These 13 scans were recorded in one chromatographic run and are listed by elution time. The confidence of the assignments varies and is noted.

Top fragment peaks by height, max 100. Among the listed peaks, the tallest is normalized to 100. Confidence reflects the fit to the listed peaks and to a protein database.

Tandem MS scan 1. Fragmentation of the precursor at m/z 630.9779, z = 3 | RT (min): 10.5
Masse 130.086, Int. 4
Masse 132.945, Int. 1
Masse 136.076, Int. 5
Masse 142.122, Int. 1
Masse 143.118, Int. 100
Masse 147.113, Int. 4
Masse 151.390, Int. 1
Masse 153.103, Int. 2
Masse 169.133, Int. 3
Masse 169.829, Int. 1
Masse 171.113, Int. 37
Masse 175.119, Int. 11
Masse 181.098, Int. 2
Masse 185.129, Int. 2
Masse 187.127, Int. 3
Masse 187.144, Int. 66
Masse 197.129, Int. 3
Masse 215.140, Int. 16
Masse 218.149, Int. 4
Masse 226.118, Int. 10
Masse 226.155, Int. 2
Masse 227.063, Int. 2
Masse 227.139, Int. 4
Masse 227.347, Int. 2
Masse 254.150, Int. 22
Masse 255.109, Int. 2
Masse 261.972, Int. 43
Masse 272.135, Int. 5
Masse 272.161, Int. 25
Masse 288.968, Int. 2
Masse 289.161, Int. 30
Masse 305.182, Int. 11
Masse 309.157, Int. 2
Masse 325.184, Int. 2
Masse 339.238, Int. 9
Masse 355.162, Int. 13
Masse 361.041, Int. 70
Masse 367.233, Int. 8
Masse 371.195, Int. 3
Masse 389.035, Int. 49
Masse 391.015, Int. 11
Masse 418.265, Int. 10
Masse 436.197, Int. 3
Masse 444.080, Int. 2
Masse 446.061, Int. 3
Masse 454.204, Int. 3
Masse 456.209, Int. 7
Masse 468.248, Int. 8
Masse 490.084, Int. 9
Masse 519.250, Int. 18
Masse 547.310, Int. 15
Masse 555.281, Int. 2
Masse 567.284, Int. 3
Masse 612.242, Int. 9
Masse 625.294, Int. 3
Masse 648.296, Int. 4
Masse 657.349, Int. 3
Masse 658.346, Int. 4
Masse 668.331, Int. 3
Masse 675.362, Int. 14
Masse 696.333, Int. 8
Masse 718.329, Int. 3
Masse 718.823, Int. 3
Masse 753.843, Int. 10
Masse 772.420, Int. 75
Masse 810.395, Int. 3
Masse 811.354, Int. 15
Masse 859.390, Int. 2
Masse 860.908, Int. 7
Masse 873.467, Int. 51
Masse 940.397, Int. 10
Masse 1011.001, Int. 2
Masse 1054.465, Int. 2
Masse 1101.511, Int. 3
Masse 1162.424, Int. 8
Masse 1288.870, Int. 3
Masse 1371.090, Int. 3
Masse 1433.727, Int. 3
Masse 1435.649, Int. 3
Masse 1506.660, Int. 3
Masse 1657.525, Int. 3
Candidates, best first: {"GITIATSH(+57.02)IEYETENR": "medium"}
Precursor neutral mass: 1889.912 Da
Matched peaks: 175.12 y1, 289.16 y2, 519.25 y4, 648.30 y5, 811.35 y6, 940.40 y7, 1435.65 y11, 718.33 y11++, 1506.66 y12, 753.84 y12++, 810.40 y13++, 860.91 y14++, 171.11 b2, 272.16 b3, 272.14 y2-NH3, 153.10 b2-H2O, 254.15 b3-H2O, 367.23 b4-H2O, 143.12 a2, 625.29 precursor-NH3+++, 454.20 int ATSH(+57.02), 136.08 Y immonium

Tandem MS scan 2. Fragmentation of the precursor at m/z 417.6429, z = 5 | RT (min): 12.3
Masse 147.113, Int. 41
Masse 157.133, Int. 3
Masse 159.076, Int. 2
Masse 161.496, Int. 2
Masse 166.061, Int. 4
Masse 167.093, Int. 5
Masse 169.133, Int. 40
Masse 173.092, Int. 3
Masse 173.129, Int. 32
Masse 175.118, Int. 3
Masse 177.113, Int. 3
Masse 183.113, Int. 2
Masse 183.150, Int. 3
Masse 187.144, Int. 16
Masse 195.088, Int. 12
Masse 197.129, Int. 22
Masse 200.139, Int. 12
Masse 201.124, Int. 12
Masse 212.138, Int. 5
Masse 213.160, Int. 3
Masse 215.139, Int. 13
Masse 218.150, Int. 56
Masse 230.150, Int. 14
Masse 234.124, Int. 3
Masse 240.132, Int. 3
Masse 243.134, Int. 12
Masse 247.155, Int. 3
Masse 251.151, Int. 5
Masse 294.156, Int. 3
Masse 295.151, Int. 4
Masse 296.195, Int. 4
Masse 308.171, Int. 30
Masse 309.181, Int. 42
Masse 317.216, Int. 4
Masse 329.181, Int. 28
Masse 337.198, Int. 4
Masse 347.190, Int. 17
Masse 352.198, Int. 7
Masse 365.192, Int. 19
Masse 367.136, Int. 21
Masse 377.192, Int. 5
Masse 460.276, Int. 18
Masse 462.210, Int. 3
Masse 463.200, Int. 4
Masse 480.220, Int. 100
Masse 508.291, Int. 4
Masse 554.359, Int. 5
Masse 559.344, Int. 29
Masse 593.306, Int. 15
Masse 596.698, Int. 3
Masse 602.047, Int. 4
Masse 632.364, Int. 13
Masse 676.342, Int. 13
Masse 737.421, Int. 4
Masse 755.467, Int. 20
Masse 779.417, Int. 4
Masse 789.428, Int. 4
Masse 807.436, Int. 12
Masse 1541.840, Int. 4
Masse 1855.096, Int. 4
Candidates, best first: {"(+57.02)-IHGDLTLHGVTKPVVLEAK": "medium"}
Precursor neutral mass: 2083.178 Da
Matched peaks: 147.11 y1, 218.15 y2, 347.19 y3, 460.28 y4, 559.34 y5, 755.47 y7, 308.17 b2, 365.19 b3, 480.22 b4, 593.31 b5, 807.44 b7, 200.14 y2-H2O, 201.12 y2-NH3, 329.18 y3-H2O, 462.21 b4-H2O, 676.34 b6-H2O, 789.43 b7-H2O, 337.20 a3, 167.09 int HG-CO, 169.13 int PV-CO, 187.14 int LT-CO, 195.09 int HG, 197.13 int PV, 212.14 int TK-H2O, 213.16 int VL, 215.14 int LT, 230.15 int TK, 243.13 int LE, 251.15 int LH, 294.16 int HGV, 296.20 int PVV, 352.20 int TLH

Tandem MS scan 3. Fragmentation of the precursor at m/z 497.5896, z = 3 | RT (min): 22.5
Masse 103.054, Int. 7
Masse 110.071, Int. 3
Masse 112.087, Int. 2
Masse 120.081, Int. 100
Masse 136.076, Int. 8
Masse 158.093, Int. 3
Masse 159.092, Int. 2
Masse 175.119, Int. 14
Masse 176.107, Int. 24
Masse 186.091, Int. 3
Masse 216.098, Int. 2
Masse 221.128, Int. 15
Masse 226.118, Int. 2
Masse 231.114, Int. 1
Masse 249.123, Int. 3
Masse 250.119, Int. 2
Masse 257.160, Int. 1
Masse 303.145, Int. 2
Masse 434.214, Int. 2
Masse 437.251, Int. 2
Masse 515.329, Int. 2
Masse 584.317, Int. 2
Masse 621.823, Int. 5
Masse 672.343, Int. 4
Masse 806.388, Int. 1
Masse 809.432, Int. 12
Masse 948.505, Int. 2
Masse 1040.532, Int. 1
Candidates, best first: {"FTNYRPQFYVR": "high"}
Formula: C71H99N19O17
Mass error: +0.2 ppm
Precursor neutral mass: 1489.747 Da
Peptide ends: one end was not made by the enzyme
Order taken from the database: N3-R5, P6-Q7, Y9-V10
Matched peaks: 175.12 y1, 437.25 y3, 584.32 y4, 809.43 y6, 621.82 y9++, 672.34 y10++, 249.12 b2, 158.09 y1-NH3, 257.16 y2-NH3, 948.51 y7-NH3, 231.11 b2-H2O, 221.13 a2, 216.10 int TN, 226.12 int PQ, 434.21 int NYR, 112.09 R-NH3 immonium, 120.08 F immonium, 136.08 Y immonium

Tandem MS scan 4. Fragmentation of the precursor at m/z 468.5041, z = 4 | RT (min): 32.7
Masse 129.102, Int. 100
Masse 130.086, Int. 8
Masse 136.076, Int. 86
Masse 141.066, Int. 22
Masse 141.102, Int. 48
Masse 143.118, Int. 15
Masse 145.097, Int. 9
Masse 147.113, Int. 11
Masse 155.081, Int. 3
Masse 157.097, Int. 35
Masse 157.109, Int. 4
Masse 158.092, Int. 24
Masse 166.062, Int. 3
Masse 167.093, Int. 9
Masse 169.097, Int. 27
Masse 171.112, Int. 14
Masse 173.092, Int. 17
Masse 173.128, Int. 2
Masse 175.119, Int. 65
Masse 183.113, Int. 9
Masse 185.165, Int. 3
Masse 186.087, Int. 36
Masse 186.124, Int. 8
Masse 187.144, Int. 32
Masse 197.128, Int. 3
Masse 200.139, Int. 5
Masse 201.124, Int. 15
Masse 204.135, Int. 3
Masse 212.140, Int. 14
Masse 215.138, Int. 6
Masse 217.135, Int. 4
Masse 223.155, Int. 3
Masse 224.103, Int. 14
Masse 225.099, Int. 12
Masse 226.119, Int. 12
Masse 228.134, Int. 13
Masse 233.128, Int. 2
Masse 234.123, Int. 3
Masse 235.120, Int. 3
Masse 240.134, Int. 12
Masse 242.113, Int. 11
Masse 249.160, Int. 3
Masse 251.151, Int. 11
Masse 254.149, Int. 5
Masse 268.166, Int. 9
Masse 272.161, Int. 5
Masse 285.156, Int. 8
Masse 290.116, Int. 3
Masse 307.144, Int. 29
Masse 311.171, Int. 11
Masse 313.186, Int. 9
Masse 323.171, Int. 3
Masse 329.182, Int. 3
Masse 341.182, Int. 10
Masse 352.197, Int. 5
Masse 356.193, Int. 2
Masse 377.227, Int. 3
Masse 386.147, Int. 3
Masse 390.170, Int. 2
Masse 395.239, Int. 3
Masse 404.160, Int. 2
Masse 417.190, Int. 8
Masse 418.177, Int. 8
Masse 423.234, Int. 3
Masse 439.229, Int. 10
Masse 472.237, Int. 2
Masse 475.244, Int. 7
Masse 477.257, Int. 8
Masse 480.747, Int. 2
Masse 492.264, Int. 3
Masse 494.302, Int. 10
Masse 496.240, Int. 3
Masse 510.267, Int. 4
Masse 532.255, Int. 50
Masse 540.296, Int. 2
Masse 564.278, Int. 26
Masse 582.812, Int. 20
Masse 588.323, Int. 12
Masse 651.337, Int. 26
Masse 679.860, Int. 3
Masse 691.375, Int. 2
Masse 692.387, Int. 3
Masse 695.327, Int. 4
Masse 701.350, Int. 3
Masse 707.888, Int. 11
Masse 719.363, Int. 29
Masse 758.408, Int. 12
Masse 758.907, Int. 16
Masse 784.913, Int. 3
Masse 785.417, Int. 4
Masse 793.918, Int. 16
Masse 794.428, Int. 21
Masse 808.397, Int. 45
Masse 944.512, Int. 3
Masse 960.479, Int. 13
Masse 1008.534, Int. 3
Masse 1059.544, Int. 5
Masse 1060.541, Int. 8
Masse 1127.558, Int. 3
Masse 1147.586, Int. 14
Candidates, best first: {"(+57.02)-AGVATIHSLRPFPYER": "medium"}
Precursor neutral mass: 1869.987 Da
Matched peaks: 175.12 y1, 564.28 y4, 808.40 y6, 582.81 y9++, 651.34 y10++, 707.89 y11++, 758.41 y12++, 793.92 y13++, 186.09 b2, 285.16 b3, 356.19 b4, 157.11 y1-H2O, 1147.59 y9-NH3, 784.91 y13-H2O++, 785.42 y13-NH3++, 439.23 b5-H2O, 158.09 a2, 228.13 int GVA, 254.15 int VAT-H2O, 272.16 int VAT, 329.18 int GVAT, 352.20 int TIH, 423.23 int ATIH, 136.08 Y immonium, 758.91 y12++ iso1

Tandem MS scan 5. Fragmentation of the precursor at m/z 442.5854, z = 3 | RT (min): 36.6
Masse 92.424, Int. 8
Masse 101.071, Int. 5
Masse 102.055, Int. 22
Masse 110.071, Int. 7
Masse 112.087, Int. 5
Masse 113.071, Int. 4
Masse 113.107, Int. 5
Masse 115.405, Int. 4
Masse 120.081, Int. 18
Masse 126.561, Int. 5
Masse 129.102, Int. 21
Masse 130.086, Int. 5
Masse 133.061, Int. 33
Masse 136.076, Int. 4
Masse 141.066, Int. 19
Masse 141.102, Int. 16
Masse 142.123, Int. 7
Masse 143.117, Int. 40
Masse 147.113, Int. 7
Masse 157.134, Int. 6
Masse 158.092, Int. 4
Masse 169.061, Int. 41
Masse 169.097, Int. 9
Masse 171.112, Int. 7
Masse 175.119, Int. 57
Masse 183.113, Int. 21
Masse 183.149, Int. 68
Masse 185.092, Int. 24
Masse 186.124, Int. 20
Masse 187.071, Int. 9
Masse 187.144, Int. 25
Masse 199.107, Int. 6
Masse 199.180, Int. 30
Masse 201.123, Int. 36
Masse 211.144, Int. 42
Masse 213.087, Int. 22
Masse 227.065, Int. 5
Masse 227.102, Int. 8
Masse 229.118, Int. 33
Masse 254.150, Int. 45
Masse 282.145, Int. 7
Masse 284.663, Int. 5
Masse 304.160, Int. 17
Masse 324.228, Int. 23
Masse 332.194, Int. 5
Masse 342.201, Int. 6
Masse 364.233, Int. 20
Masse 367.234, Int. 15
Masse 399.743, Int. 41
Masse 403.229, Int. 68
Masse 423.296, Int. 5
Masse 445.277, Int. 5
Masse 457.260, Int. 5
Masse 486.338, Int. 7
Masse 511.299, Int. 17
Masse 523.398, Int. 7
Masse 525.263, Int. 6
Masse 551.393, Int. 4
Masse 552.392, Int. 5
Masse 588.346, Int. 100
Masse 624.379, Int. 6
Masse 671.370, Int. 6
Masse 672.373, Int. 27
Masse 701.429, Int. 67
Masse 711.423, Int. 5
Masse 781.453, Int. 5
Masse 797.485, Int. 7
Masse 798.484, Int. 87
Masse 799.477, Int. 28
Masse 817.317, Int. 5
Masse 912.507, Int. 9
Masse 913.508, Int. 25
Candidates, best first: {"EGIIDPLK(+57.02)VER": "fairly high"}
Formula: C58H100N16O19
Mass error: -0.5 ppm
Precursor neutral mass: 1324.734 Da
Order taken from the database: E1-G2
Matched peaks: 175.12 y1, 304.16 y2, 403.23 y3, 588.35 y4, 701.43 y5, 798.48 y6, 399.74 y6++, 913.51 y7, 457.26 y7++, 187.07 b2, 158.09 y1-NH3, 781.45 y6-NH3, 169.06 b2-H2O, 282.15 b3-H2O, 102.06 a1, 342.20 int IID, 112.09 R-NH3 immonium

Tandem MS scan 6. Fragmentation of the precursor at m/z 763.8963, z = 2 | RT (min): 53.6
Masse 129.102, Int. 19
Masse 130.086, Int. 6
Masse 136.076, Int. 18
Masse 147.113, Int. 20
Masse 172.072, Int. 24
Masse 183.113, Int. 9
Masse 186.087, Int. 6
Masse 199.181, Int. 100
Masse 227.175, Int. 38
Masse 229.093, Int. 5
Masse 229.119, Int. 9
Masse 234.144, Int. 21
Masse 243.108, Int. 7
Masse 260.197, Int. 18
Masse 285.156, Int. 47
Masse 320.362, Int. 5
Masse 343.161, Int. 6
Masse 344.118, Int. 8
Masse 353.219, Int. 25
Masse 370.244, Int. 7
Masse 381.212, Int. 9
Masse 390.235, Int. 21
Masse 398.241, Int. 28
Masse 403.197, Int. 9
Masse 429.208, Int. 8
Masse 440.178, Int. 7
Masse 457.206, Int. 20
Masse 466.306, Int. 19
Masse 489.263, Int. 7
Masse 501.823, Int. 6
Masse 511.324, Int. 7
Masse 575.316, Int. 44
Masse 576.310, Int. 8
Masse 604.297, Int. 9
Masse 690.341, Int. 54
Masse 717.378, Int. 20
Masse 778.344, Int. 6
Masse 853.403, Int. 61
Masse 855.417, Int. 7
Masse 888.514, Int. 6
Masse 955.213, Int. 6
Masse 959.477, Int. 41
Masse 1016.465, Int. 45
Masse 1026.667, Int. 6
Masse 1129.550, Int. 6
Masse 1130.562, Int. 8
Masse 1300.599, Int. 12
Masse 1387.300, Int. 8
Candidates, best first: {"LLGNLYYN(+0.98)GQGVSK": "high"}
Formula: C69H107N17O22
Mass error: +0.3 ppm
Precursor neutral mass: 1525.778 Da
Order taken from the database: G3-N4, G9-Q10, G11-V12
Matched peaks: 147.11 y1, 234.14 y2, 390.24 y4, 575.32 y6, 690.34 y7, 853.40 y8, 1016.47 y9, 1129.55 y10, 227.18 b2, 398.24 b4, 511.32 b5, 129.10 y1-H2O, 130.09 y1-NH3, 381.21 b4-NH3, 199.18 a2, 370.24 a4, 172.07 int GN, 186.09 int GQ, 243.11 int GQG, 285.16 int LGN, 136.08 Y immonium, 1130.56 y10 iso1

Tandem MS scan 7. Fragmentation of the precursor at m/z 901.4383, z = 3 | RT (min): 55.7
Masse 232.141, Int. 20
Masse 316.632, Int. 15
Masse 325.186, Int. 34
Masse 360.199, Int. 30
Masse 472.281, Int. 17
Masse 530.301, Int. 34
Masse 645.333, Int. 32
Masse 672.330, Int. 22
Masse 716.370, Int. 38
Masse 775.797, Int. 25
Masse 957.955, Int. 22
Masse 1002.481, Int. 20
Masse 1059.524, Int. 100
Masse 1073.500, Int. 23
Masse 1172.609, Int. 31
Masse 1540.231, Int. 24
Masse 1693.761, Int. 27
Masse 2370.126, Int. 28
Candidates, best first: {"NPISGSAFNNATNNQLTNQAN(+0.98)AVQGR": "fairly high"}
Formula: C110H176N38O42
Mass error: +4.7 ppm
Precursor neutral mass: 2701.293 Da
Order taken from the database: N1-I3, S4-N10, T12-Q15, T17-Q19, A22-V23, G25-R26
Matched peaks: 232.14 y2, 360.20 y3, 530.30 y5, 645.33 y6, 716.37 y7, 1059.52 y10, 1172.61 y11, 325.19 b3, 1002.48 b10, 1073.50 b11

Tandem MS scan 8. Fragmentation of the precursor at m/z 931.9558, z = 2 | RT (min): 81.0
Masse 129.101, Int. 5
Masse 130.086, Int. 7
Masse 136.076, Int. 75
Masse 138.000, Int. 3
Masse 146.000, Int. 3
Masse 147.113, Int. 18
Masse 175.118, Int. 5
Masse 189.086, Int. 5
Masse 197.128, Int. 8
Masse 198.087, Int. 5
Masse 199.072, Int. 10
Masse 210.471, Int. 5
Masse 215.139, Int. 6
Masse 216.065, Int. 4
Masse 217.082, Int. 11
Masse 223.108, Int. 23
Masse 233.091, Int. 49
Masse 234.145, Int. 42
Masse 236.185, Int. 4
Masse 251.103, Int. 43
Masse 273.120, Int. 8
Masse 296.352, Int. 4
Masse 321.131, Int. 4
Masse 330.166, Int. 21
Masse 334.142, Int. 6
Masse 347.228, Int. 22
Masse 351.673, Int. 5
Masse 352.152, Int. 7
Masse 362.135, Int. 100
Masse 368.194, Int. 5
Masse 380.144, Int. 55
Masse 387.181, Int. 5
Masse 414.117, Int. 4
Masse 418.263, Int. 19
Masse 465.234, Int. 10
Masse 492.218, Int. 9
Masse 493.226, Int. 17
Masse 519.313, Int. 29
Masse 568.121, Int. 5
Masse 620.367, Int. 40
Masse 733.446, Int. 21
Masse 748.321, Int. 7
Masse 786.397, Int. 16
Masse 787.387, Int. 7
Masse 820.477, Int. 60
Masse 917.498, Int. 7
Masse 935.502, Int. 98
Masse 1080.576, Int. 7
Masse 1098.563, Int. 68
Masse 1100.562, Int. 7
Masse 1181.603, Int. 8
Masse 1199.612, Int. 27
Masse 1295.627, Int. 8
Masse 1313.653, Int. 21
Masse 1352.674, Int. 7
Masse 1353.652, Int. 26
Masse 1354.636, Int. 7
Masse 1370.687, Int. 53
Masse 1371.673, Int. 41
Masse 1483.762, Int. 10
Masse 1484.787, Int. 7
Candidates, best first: {"YSELGNTYN(+0.98)SITTALSK": "high"}
Formula: C81H127N19O31
Mass error: +1.3 ppm
Precursor neutral mass: 1861.897 Da
Order taken from the database: Y1-S2
Matched peaks: 147.11 y1, 234.15 y2, 347.23 y3, 418.26 y4, 519.31 y5, 620.37 y6, 733.45 y7, 820.48 y8, 935.50 y9, 1098.56 y10, 1199.61 y11, 1313.65 y12, 1370.69 y13, 1483.76 y14, 251.10 b2, 380.14 b3, 493.23 b4, 129.10 y1-H2O, 130.09 y1-NH3, 917.50 y9-H2O, 1181.60 y11-H2O, 1352.67 y13-H2O, 1353.65 y13-NH3, 233.09 b2-H2O, 362.14 b3-H2O, 748.32 b7-NH3, 223.11 a2, 352.15 a3, 465.23 a4, 189.09 int SE-CO, 197.13 int IT-H2O, 199.07 int SE-H2O, 215.14 int IT, 217.08 int SE, 273.12 int GNT, 330.17 int SEL, 136.08 Y immonium

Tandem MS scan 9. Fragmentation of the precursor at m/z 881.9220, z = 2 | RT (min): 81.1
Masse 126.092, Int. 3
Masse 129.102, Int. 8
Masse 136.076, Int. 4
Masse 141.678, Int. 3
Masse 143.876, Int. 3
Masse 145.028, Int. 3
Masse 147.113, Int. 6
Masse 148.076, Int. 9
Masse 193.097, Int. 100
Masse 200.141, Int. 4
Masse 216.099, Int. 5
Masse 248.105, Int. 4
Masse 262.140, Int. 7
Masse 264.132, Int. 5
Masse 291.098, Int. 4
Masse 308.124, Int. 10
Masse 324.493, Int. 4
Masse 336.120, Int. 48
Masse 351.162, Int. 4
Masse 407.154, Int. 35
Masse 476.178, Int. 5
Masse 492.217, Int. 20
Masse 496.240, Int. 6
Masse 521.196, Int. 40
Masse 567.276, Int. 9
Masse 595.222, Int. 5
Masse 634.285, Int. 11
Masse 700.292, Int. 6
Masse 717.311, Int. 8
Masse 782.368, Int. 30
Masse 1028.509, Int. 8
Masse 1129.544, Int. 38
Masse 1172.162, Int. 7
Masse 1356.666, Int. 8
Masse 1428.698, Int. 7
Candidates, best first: {"(+57.02)-YDANITFVSQAAYDK": "medium"}
Precursor neutral mass: 1761.829 Da
Matched peaks: 147.11 y1, 262.14 y2, 496.24 y4, 567.28 y5, 782.37 y7, 1028.51 y9, 1129.54 y10, 1356.67 y12, 336.12 b2, 407.15 b3, 521.20 b4, 634.29 b5, 129.10 y1-H2O, 717.31 b6-H2O, 193.10 a1, 308.12 a2, 216.10 int SQ, 136.08 Y immonium

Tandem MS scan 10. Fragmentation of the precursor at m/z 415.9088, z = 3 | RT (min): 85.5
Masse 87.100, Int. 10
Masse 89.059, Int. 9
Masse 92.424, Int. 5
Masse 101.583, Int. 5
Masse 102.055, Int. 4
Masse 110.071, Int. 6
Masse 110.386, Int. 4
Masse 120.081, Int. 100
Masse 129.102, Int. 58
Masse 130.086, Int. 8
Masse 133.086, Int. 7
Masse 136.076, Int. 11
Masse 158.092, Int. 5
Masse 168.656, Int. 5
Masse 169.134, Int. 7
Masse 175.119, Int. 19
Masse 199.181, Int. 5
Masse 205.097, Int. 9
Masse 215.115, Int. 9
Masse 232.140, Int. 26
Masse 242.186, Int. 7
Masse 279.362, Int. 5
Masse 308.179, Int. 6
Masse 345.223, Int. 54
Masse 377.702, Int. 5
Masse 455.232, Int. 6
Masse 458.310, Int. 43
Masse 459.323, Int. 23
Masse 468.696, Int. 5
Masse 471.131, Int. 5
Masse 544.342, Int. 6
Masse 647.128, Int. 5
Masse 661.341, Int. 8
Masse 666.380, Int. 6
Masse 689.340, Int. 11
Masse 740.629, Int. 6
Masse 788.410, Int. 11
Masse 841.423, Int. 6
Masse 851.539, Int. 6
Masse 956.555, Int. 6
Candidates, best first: {"LFH(+57.02)SFVILGR": "very low", "(+57.02)-LFHSFVILGR": "very low"}
Precursor neutral mass: 1244.705 Da
Matched peaks under the best match: 175.12 y1, 232.14 y2, 345.22 y3, 458.31 y4, 455.23 b3, 689.34 b5, 788.41 b6, 158.09 y1-NH3, 215.12 y2-NH3, 661.34 a5, 110.07 H immonium, 120.08 F immonium

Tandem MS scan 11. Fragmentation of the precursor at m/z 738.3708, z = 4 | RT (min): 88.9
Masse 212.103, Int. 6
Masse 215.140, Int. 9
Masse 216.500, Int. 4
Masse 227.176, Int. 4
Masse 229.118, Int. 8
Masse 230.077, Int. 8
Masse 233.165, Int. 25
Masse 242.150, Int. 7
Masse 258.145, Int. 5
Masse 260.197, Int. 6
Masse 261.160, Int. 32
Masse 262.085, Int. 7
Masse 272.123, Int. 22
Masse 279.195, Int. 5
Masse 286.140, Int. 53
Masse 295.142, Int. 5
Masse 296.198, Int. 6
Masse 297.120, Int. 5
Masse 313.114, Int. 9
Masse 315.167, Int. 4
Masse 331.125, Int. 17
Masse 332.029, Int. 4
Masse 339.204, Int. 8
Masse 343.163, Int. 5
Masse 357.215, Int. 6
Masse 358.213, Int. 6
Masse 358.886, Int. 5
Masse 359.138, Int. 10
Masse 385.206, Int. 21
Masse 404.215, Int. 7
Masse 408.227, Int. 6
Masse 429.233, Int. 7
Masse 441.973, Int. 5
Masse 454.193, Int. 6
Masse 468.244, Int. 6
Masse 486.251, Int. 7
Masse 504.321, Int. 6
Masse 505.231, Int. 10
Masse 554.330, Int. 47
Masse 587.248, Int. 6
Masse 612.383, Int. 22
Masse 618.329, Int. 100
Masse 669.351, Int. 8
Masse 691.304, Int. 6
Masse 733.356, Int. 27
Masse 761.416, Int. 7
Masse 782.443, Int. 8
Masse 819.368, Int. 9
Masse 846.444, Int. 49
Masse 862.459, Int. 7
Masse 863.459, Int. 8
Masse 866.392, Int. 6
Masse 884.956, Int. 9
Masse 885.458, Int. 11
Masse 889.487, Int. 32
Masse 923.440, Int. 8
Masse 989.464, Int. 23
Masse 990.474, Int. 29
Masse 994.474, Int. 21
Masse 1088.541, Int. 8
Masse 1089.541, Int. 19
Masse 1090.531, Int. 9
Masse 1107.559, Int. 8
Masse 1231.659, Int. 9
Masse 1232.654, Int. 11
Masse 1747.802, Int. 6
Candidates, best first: {"VTIDGVAQNGNIFHHDANTVIDPNM(+15.99)IK selected as M+1": "fairly high"}
Formula: C127H201N37O42S
Precursor neutral mass: 2949.454 Da (M+1 peak)
Order taken from the database: V1-D4, V6-D16, A17-V20, P23-M25, I26-K27
Matched peaks: 260.20 y2, 618.33 y5, 733.36 y6, 846.44 y7, 1231.66 y11, 429.23 b4, 486.25 b5, 554.33 y5-CH4SO, 782.44 y7-CH4SO, 989.46 y17-NH3++, 296.20 b3-H2O, 468.24 b5-H2O, 994.47 b19-NH3++, 272.12 int DGV, 286.14 int IDG, 315.17 int NTV, 343.16 int DGVA, 359.14 int PNM(+15.99), 385.21 int IDGV, 1232.65 y11 iso1

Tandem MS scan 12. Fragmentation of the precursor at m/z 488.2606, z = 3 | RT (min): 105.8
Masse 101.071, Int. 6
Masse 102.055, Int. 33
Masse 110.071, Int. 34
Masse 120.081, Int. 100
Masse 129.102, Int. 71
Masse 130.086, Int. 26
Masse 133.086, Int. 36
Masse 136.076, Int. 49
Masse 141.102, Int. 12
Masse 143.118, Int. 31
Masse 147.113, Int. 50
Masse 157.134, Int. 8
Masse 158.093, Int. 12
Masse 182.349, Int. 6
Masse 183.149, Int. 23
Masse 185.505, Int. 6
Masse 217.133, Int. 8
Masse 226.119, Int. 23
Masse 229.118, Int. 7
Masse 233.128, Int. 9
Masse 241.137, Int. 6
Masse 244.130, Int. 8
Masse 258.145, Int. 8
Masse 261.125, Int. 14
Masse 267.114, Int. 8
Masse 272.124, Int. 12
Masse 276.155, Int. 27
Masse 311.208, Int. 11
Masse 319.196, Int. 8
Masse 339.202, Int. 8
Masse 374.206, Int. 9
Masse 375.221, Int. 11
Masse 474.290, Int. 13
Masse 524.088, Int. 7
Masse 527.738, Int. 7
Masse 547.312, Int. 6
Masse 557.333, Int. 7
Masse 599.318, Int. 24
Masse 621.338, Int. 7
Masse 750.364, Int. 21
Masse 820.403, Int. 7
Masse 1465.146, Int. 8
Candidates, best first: {"YPIPAGIEM(+15.99)VVEK selected as M+1": "high"}
Formula: C67H108N14O20S
Precursor neutral mass: 1461.760 Da (M+1 peak)
Order taken from the database: Y1-P2, P4-G6
Matched peaks: 147.11 y1, 276.16 y2, 375.22 y3, 474.29 y4, 621.34 y5, 750.36 y6, 261.13 b2, 374.21 b3, 599.32 b6, 129.10 y1-H2O, 130.09 y1-NH3, 258.15 y2-H2O, 233.13 a2, 226.12 int PAG, 339.20 int IPAG, 102.06 E immonium, 136.08 Y immonium

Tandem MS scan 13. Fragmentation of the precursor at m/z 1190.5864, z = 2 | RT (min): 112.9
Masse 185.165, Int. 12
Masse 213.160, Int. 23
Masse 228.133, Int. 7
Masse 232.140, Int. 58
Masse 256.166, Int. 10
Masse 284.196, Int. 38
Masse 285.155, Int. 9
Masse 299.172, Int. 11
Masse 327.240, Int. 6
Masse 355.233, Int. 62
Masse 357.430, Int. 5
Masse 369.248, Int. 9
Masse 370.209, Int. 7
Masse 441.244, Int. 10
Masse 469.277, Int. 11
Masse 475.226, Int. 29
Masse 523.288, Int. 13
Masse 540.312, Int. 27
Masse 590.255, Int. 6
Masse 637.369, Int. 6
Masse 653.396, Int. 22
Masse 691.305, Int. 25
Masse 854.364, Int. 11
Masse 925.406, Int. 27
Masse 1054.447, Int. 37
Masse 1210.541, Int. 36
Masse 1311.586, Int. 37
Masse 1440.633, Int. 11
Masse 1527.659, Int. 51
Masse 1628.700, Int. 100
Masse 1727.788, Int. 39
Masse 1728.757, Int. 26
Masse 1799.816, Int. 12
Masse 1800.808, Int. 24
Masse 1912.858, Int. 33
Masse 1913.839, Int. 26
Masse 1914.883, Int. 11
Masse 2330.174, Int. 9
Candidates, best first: {"LVAAINAVTSETGVEAYTDQN(+0.98)GR": "high"}
Formula: C100H162N28O39
Mass error: +1.2 ppm
Precursor neutral mass: 2379.158 Da
Order taken from the database: L1-V2, N6-A7, G13-V14, Q20-N21, G22-R23
Matched peaks: 232.14 y2, 475.23 y4, 590.26 y5, 691.31 y6, 854.36 y7, 925.41 y8, 1054.45 y9, 1210.54 y11, 1311.59 y12, 1440.63 y13, 1527.66 y14, 1628.70 y15, 1727.79 y16, 1912.86 y18, 213.16 b2, 284.20 b3, 355.23 b4, 653.40 b7, 185.17 a2, 327.24 a4, 228.13 int IN, 256.17 int AAI, 285.16 int NAV, 299.17 int AIN, 370.21 int AAIN

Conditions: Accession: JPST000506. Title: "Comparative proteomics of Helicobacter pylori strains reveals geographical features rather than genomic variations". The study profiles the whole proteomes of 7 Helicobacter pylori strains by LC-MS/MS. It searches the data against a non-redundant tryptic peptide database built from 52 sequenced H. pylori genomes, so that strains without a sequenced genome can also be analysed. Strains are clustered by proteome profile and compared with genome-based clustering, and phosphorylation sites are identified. Experimental condition: organism: Helicobacter pylori. The sample was digested using trypsin.